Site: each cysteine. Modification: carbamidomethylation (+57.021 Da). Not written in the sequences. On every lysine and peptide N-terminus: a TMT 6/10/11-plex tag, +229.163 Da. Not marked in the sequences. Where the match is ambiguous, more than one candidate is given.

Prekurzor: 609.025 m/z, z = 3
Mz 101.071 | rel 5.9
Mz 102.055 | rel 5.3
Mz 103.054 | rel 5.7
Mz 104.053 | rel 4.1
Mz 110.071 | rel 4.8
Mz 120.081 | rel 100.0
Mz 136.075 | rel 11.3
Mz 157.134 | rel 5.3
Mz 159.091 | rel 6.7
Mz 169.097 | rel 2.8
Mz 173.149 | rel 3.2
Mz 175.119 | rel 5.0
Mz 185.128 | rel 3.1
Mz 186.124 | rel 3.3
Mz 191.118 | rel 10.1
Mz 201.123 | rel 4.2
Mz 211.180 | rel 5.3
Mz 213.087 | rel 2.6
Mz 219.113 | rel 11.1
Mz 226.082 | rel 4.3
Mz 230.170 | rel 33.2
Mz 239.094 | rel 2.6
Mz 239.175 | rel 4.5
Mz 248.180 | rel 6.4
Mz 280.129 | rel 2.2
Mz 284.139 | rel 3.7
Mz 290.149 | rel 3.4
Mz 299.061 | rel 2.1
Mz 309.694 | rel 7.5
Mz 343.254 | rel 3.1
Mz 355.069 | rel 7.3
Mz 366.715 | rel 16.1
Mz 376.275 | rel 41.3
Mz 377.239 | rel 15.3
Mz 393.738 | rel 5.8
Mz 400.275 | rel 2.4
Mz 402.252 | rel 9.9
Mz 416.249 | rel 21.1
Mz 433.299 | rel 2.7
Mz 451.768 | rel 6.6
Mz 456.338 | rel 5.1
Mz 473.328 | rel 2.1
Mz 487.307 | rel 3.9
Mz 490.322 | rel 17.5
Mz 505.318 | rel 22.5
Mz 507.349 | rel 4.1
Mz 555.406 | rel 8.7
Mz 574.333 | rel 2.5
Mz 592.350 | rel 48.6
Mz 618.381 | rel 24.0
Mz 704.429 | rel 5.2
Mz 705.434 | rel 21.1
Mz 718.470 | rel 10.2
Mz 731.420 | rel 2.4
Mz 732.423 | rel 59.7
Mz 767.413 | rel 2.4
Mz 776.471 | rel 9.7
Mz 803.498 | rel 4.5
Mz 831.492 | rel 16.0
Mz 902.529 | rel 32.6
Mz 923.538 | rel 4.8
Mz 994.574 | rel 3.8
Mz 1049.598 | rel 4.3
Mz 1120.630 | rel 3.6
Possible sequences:
1. FLQNVAFALSEK: 0.99
Modifications: only the fixed ones; Calculated monoisotopic mass: 1824.0551 Da; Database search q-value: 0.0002; Protein: Hemoglobin subunit alpha-B (LOC109201896, A0A669EA63); Position in protein: 130-141; Organism: Oreochromis niloticus
Annotation:
| m/z | ion |
|---|---|
| 120.081 | F immonium |
| 732.423 | b4 |
| 592.350 | y3 |
| 376.275 | y1 |
| 230.170 | cleaved tag |
| 902.529 | b6 |
| 618.381 | b3 |
| 505.318 | y2 |
| 705.434 | y4 |
| 490.322 | b2 |
| 831.492 | b5 |
| 377.239 | b1 |
| 219.113 | internal AF |
| 191.118 | internal AF-CO |
| 776.471 | y5 |
| 101.071 | Q immonium |
| 102.055 | E immonium |
| 157.134 | internal AL-CO |
| 704.429 | a4 |
| 923.538 | y6 |
| 803.498 | a5 |
| 1049.598 | b7 |
| 201.123 | internal LS |
| 487.307 | y2-H2O |
| 994.574 | y7 |
| 1120.630 | b8 |
| 290.149 | internal AFA |
| 185.128 | internal AL |

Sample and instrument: Species of origin: Oreochromis niloticus niloticus. Proteins were cut into peptides with trypsin. MS2 spectra: HCD, acquired on Q Exactive.